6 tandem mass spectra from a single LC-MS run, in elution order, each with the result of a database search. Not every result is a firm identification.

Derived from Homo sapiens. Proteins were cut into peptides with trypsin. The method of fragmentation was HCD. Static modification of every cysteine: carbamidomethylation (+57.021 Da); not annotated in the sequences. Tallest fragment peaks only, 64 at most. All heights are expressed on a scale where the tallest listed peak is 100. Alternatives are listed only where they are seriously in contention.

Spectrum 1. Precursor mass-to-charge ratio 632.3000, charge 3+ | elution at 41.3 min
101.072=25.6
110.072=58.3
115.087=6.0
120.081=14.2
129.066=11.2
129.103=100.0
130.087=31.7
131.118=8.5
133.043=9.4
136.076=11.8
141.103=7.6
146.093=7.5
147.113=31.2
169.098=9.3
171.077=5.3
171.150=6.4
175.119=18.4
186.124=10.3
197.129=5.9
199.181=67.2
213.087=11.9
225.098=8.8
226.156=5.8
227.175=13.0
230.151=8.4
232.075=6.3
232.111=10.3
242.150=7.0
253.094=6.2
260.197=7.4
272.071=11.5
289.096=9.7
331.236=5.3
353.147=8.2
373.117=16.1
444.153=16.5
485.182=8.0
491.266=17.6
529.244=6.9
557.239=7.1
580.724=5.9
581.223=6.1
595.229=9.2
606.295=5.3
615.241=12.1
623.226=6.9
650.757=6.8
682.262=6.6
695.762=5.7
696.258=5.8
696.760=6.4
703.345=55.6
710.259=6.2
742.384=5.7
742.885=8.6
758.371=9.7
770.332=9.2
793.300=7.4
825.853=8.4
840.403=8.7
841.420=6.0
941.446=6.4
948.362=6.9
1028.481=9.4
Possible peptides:
  LLQCVDHSTHPDCALK at M+1 55%
  LLQ[Deamidated]CVDHSTHPDCALK 35%
A deamidated peptide is hard to tell from a heavier isotope of the unmodified one.
Protein match: ADP-ribosyl cyclase/cyclic ADP-ribose hydrolase 2 (BST1, Q10588) | Location: 268-283 | Organism: Homo sapiens | Observed mass: 1893.878 Da (M+1 peak)
Identified fragments (best match): 129.103 (y(1)-H2O); 199.181 (a(2)); 110.072 (immonium H); 703.345 (y(6)); 130.087 (y(1)-NH3); 147.113 (y(1)); 101.072 (immonium Q); 491.266 (y(4)); 444.153 (internal-PDCA); 373.117 (internal-PDC); 227.175 (b(2)); 1028.481 (y(9)); 133.043 (immonium C(cam)); 770.332 (y(13)++); 840.403 (y(7)); 825.853 (y(14)-NH3++); 260.197 (y(2)); 557.239 (internal-PDCAL); 941.446 (y(8)); 606.295 (y(5)); 331.236 (y(3))

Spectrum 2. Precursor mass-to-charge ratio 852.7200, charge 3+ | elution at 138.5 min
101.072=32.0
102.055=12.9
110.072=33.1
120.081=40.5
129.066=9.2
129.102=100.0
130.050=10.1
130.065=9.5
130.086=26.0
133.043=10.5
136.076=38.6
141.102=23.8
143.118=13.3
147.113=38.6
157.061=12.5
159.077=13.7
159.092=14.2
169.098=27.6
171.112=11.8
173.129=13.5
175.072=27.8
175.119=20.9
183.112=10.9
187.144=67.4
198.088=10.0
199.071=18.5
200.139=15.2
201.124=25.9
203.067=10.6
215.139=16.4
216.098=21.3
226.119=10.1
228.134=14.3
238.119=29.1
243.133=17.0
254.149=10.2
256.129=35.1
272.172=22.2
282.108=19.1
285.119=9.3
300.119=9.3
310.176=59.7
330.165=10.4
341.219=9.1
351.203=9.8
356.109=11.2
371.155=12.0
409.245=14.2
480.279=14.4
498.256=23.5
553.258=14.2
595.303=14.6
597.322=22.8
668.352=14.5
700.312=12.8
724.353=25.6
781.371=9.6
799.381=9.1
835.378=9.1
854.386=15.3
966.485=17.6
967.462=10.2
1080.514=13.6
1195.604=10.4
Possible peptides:
  DSPASLEVASSQ[Deamidated]SSENLEEDAVYK 85%
  DSPASLEVASSQSSENLEEDAVYK at M+1 10%
  DSPASLEVASSQSSEN[Deamidated]LEEDAVYK 5%
Modified residues: deamidation on Q12 | Molecular formula: C106H166N26O47 | Error: -0.7 ppm | Protein match: Caspase-4 (CASP4, P49662) | Location: 270-293 | Organism: Homo sapiens | Observed mass: 2555.138 Da
Identified fragments (best match): 129.102 (y(1)-H2O); 310.176 (y(2)); 136.076 (immonium Y); 147.113 (y(1)); 256.129 (internal-SPA); 238.119 (internal-SPA-H2O); 175.072 (a(2)); 130.086 (y(1)-NH3); 724.353 (y(6)); 498.256 (internal-PASLE); 597.322 (internal-PASLEV); 282.108 (b(3)-H2O); 966.485 (y(8)); 595.303 (y(5)); 480.279 (y(4)); 553.258 (b(6)-H2O); 409.245 (y(3)); 1080.514 (y(9)); 102.055 (immonium E); 700.312 (b(7)); 371.155 (b(4)); 203.067 (b(2)); 330.165 (internal-SLE); 781.371 (b(8)-H2O); 300.119 (b(3)); 799.381 (b(8)); 835.378 (y(7)-H2O)

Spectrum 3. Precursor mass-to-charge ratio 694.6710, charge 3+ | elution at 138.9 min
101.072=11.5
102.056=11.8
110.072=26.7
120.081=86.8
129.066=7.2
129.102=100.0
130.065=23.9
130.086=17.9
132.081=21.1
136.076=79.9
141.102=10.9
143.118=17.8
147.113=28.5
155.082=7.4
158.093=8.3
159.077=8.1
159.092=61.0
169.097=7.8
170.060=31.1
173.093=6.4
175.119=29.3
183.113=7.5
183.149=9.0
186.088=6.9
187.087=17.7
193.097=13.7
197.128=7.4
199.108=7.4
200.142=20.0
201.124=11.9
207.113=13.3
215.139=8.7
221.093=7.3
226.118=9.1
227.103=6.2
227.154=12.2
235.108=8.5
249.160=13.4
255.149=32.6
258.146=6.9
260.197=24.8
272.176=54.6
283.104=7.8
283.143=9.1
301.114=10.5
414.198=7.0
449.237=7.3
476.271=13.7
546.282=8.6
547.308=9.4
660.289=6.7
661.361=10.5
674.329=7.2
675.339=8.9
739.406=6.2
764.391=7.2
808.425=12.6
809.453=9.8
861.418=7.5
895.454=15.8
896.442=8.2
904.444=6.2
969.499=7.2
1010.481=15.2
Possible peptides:
  WITAKEDDLN[Deamidated]SFNATDLK 90%
Modified residues: deamidation on N10 | Molecular formula: C92H140N22O33 | Error: -2.0 ppm | Protein match: Leukotriene A-4 hydrolase (LTA4H, P09960) | Location: 476-493 | Organism: Homo sapiens | Observed mass: 2080.991 Da
Identified fragments: 129.102 (y(1)-H2O); 120.081 (immonium F); 159.092 (immonium W); 272.176 (a(2)); 147.113 (y(1)); 260.197 (y(2)); 130.086 (y(1)-NH3); 895.454 (y(8)); 1010.481 (y(9)); 476.271 (y(4)); 808.425 (y(7)); 102.056 (immonium E); 547.308 (y(5)); 414.198 (b(7)-NH3++)

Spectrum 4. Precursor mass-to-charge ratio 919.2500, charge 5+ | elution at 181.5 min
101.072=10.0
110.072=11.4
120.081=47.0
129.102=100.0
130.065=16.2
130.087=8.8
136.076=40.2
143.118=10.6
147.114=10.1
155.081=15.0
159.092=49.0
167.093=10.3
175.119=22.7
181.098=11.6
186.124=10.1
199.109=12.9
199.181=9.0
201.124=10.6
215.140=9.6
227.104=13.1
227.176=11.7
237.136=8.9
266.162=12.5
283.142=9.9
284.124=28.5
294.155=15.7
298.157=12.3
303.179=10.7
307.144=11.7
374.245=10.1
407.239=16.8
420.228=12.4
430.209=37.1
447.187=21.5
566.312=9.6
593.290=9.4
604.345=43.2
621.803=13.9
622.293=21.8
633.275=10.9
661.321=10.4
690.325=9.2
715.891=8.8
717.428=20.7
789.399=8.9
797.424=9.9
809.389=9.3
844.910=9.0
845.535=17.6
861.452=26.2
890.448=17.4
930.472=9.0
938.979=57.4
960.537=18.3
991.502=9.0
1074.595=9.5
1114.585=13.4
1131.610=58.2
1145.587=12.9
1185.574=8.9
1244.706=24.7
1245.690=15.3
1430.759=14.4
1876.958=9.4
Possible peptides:
  KWDPYKQGFGNVATNTDGKNYCGLPGEYWLGNDKISQLTR at M+1 85%
Modified residues: only the fixed ones | Molecular formula: C205H304N56O63S | Protein match: Fibrinogen beta chain (FGB, P02675) | Location: 295-334 | Organism: Homo sapiens | Observed mass: 4591.214 Da (M+1 peak)
Identified fragments: 1131.610 (y(10)); 938.979 (y(16)++); 159.092 (immonium W); 120.081 (immonium F); 604.345 (y(5)); 136.076 (immonium Y); 430.209 (b(3)); 284.124 (internal-PGE); 1244.706 (y(11)); 175.119 (y(1)); 447.187 (internal-PGEY); 717.428 (y(6)); 960.537 (y(8)); 845.535 (y(7)); 890.448 (y(15)++); 155.081 (internal-PG); 1430.759 (y(12)); 1114.585 (y(10)-NH3); 298.157 (b(2)-NH3); 201.124 (internal-IS); 661.321 (b(11)++); 186.124 (y(3)-H2O++); 101.072 (immonium Q); 797.424 (y(13)++); 215.140 (internal-LT); 566.312 (y(10)++); 1074.595 (y(9)); 1876.958 (y(16)); 690.325 (b(5)); 930.472 (y(16)-NH3++); 844.910 (b(15)-H2O++); 1185.574 (y(20)++); 715.891 (y(12)++)

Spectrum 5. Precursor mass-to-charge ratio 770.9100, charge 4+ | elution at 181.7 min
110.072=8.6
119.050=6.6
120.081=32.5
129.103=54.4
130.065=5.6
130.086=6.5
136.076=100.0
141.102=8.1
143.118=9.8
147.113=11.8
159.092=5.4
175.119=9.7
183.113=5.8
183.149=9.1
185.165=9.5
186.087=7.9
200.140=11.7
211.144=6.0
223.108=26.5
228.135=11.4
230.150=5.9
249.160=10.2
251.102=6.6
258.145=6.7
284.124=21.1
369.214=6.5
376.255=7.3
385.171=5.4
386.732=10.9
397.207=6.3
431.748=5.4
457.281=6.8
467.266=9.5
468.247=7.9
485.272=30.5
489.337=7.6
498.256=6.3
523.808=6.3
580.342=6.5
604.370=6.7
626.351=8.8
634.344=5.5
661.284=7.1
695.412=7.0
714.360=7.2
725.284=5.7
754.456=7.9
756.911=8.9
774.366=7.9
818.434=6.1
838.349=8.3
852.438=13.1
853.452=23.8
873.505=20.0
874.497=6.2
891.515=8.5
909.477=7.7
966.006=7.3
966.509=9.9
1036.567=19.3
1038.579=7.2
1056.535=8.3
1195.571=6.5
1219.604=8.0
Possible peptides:
  KENIPLKLSEDCLYLN[Deamidated]IYTPADLTKK 80%
  KENIPLKLSEDCLYLNIYTPADLTKK at M+1 20%
A deamidated peptide is hard to tell from a heavier isotope of the unmodified one.
Observed mass: 3079.611 Da
Identified fragments (best match): 136.076 (immonium Y); 129.103 (y(1)-H2O); 485.272 (b(4)); 284.124 (internal-PAD); 873.505 (y(8)); 1036.567 (y(9)); 852.438 (b(14)++); 147.113 (y(1)); 386.732 (y(7)++); 467.266 (b(4)-H2O); 626.351 (internal-PADLTK); 754.456 (y(7)-H2O); 468.247 (b(4)-NH3); 489.337 (y(4)); 376.255 (y(3)); 714.360 (b(12)++); 695.412 (b(6)); 258.145 (b(2)); 604.370 (y(5)); 130.086 (y(1)-NH3); 397.207 (internal-PADL); 498.256 (internal-PADLT); 230.150 (a(2)); 634.344 (b(11)++); 385.171 (internal-TPAD)

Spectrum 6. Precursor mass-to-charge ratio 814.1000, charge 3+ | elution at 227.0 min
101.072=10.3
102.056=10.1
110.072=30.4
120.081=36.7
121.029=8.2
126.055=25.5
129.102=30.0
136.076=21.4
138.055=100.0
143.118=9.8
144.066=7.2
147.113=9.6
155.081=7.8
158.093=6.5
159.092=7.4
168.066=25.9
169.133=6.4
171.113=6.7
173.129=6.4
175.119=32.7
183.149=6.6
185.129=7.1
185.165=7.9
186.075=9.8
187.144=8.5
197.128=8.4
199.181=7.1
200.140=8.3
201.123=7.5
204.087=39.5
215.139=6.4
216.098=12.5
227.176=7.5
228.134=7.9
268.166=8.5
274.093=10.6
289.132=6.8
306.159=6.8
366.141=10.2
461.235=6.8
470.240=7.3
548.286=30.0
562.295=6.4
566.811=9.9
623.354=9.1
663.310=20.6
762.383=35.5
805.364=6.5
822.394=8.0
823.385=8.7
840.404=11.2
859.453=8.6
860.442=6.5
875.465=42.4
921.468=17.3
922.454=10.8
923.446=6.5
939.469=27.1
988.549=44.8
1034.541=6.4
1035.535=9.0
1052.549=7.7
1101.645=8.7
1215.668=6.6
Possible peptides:
  QLLHSCTVIATNILLVDEIMR at M+1 45%
  QLLHSCTVIATN[Deamidated]ILLVDEIMR 45%
Observed mass: 2439.278 Da (M+1 peak)
Identified fragments (best match): 988.549 (y(8)); 875.465 (y(7)); 762.383 (y(6)); 175.119 (y(1)); 110.072 (immonium H); 548.286 (y(4)); 939.469 (b(8)); 663.310 (y(5)); 921.468 (b(8)-H2O); 216.098 (internal-TN); 840.404 (b(7)); 922.454 (b(8)-NH3); 101.072 (a(1)); 102.056 (immonium E); 1035.535 (b(9)-NH3); 823.385 (b(7)-NH3); 1101.645 (y(9)); 200.140 (internal-NI-CO); 822.394 (b(7)-H2O); 228.134 (internal-NI); 1052.549 (b(9)); 227.176 (internal-LL); 201.123 (internal-TV); 470.240 (b(8)++); 185.129 (internal-IA); 199.181 (internal-LL-CO); 461.235 (b(8)-H2O++); 306.159 (y(2)); 289.132 (y(2)-NH3); 1215.668 (y(10)); 158.093 (y(1)-NH3); 1034.541 (b(9)-H2O); 173.129 (internal-TV-CO); 562.295 (b(10)++)